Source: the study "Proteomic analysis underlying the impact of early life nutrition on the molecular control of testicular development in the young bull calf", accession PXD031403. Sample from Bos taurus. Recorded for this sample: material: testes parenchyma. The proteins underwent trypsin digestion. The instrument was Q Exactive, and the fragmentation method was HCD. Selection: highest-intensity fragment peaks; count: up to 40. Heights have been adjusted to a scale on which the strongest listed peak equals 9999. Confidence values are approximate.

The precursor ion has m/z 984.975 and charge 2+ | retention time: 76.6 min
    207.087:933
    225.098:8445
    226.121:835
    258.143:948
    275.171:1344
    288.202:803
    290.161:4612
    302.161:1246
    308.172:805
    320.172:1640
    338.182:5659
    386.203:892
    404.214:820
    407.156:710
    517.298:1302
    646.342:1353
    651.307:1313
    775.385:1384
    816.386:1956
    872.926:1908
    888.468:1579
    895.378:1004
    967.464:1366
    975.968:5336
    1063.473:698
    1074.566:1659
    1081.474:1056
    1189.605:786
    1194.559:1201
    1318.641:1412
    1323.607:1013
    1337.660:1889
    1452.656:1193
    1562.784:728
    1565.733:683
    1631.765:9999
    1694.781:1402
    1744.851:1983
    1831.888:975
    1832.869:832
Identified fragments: y2 +QK (275.171), y3 +E (404.214), y4 +L (517.298), y5 +E (646.342), y6 +E (775.385), y7 +L (888.468), y9 +SV (1074.566), y10 +D (1189.605), y11 +E (1318.641), y14 +PTD (1631.765), y14^2 (816.386), y15 +L (1744.851), y15^2 (872.926), y16 +S (1831.888), b2 +HS (225.098), b3 +L (338.182), b6 +PTD (651.307), b8 +ED (895.378), b10 +SV (1081.474), b11 +L (1194.559), b12 +E (1323.607), b13 +E (1452.656), b14 +L (1565.733), b15 +E (1694.781), y2-NH3 (258.143), y3-H2O (386.203), b2-H2O (207.087), b3-H2O (320.172), b10-H2O (1063.473), prec-H2O^2 (975.968)
Proposed sequence: HSLPTDEDSVLEELEQK, probability 99%
Modifications: none | Molecular formula: C83H133N21O34 | Intensity explained: 82% | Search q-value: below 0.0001 | Taxon: Bos taurus | Neutral mass: 1967.935 Da | Order not fixed by the main ion series: P4-D6, S9-V10, Q16-K17